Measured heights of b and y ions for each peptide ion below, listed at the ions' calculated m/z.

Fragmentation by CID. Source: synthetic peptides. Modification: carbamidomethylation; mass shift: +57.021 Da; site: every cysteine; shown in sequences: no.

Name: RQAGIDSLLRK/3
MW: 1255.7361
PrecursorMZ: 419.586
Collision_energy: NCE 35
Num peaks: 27
143.087 3 b2++
147.113 4 y1
207.116 3 b4++
208.653 2 y3++
263.658 2 b5++
265.195 9 y4++
285.167 7 b2
303.214 9 y2
308.711 100 y5++
321.172 2 b6++
356.204 18 b3
364.688 7 b7++
366.224 24 y6++
413.226 67 b4
416.298 1 y3
451.277 1 y8++
477.772 3 b9++
486.795 64 y9++
526.310 34 b5
529.382 22 y4
550.825 3 y10++
555.823 26 b10++
616.414 25 y5
641.337 46 b6
728.369 14 b7
731.441 19 y6
841.453 2 b8

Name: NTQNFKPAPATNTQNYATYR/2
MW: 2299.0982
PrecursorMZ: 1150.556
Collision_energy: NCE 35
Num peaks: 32
439.230 1 y3
458.199 3 b4
510.267 2 y4
605.268 16 b5
673.330 3 y5
700.334 3 y12++
733.363 2 b6
784.379 3 y14++
787.373 5 y6
830.416 2 b7
848.426 7 y15++
901.453 9 b8
915.432 2 y7
921.960 3 y16++
931.445 1 b17++
978.982 5 y17++
981.969 1 b18++
998.505 1 b9
1016.480 6 y8
1043.011 2 y18++
1063.500 1 b19++
1069.542 3 b10
1093.535 5 y19++
1130.522 5 y9
1231.570 8 y10
1284.633 2 b12
1399.660 37 y12
1470.697 5 y13
1513.739 2 b14
1567.750 100 y14
1695.845 7 y15
1842.913 1 y16

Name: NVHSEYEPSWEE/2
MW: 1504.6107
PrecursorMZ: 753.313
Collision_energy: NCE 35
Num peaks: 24
277.103 7 y2
351.178 2 b3
438.210 1 b4
463.182 8 y3
478.709 1 b8++
522.225 3 b9++
550.214 4 y4
567.252 6 b5
615.265 10 b10++
646.757 4 y10++
647.267 94 y5
679.786 79 b11++
696.291 4 y11++
730.315 25 b6
776.310 10 y6
859.358 100 b7
939.373 3 y7
956.411 4 b8
1043.443 15 b9
1068.416 2 y8
1155.448 1 y9
1229.522 34 b10
1292.507 1 y10
1358.565 3 b11

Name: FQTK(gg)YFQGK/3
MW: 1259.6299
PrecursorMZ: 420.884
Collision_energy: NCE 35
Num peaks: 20
147.113 1 y1
166.600 1 y3++
204.134 14 y2
240.134 10 y4++
276.134 51 b2
310.164 66 b4++
321.666 23 y5++
332.193 28 y3
377.182 71 b3
391.695 43 b5++
442.735 30 y6++
465.229 17 b6++
479.261 96 y4
493.259 100 y7++
529.259 8 b7++
557.288 6 y8++
557.769 2 b8++
619.320 9 b4
642.325 95 y5
782.383 6 b5

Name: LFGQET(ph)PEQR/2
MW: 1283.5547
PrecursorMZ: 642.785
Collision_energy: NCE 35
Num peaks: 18
261.160 22 b2
303.178 14 y2
318.181 4 b3
420.168 3 y6++
432.220 3 y3
446.240 16 b4
484.198 6 y7++
512.708 49 y8++
529.273 100 y4
575.282 21 b5
586.243 46 y9++
710.287 25 y5
756.296 6 b6
839.329 31 y6
967.388 1 y7
982.392 8 b8
1024.410 65 y8
1110.450 5 b9

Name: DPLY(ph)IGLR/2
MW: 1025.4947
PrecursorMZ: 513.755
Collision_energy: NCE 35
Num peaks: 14
175.119 8 y1
213.087 7 b2
288.203 15 y2
326.171 30 b3
345.224 36 y3
407.715 46 y6++
456.241 51 y7++
458.309 100 y4
569.201 73 b4
682.285 18 b5
701.338 75 y5
739.306 13 b6
814.422 27 y6
852.390 10 b7

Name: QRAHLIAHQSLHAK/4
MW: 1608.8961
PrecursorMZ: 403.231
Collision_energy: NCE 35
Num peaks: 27
147.113 6 y1
218.150 10 y2
247.135 26 b4++
303.677 39 b5++
309.847 26 b8+++
342.195 35 y6++
352.533 39 b9+++
355.209 6 y3
360.219 13 b6++
373.221 32 y10+++
381.544 23 b10+++
410.725 10 y7++
442.586 10 y12+++
446.243 35 y8++
464.267 100 b8++
468.293 13 y4
488.604 58 b13+++
493.263 48 b4
494.620 100 y13+++
502.785 58 y9++
555.325 39 y5
559.327 45 y10++
606.347 6 b5
628.355 16 b11++
683.383 10 y6
719.431 6 b6
790.468 13 b7

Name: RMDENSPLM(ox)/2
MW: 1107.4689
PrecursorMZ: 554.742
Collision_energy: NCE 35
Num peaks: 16
166.053 16 y1
279.137 6 y2
288.149 2 b2
376.190 92 y3
403.176 3 b3
415.677 2 b7++
463.222 23 y4
472.219 4 b8++
532.218 7 b4
577.265 3 y5
646.261 21 b5
706.308 1 y6
733.293 100 b6
821.335 2 y7
830.346 3 b7
943.430 70 b8

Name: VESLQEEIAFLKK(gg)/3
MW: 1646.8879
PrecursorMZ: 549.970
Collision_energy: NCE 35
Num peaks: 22
229.118 9 b2
261.156 1 y1
316.150 2 b3
325.205 5 y4++
360.724 4 y5++
389.251 7 y2
417.266 4 y6++
429.234 1 b4
502.335 12 y3
557.293 1 b5
610.338 4 y9++
649.403 25 y4
666.880 2 y10++
686.336 3 b6
694.377 2 b12++
710.396 100 y11++
720.440 17 y5
774.917 8 y12++
815.378 12 b7
833.524 2 y6
928.462 5 b8
999.499 3 b9

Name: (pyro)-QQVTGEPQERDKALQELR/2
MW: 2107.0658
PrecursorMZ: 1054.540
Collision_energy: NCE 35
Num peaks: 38
339.166 2 b3
417.246 2 y3
440.214 4 b4
497.235 2 b5
545.304 5 y4
564.828 10 y9++
626.278 10 b6
629.349 1 y10++
658.388 7 y5
690.331 2 b12++
723.331 1 b7
725.850 2 b13++
729.425 10 y6
741.905 87 y12++
782.392 1 b14++
806.426 2 y13++
834.937 10 y14++
846.421 1 b15++
851.389 2 b8
857.520 100 y7
885.461 4 y15++
910.942 1 b16++
934.995 8 y16++
967.484 5 b17++
972.547 21 y8
980.432 5 b9
999.024 8 y17++
1128.648 6 y9
1136.533 9 b10
1251.560 76 b11
1257.691 1 y10
1379.655 5 b12
1450.692 4 b13
1482.802 2 y12
1563.776 4 b14
1691.835 3 b15
1820.877 20 b16
1933.961 11 b17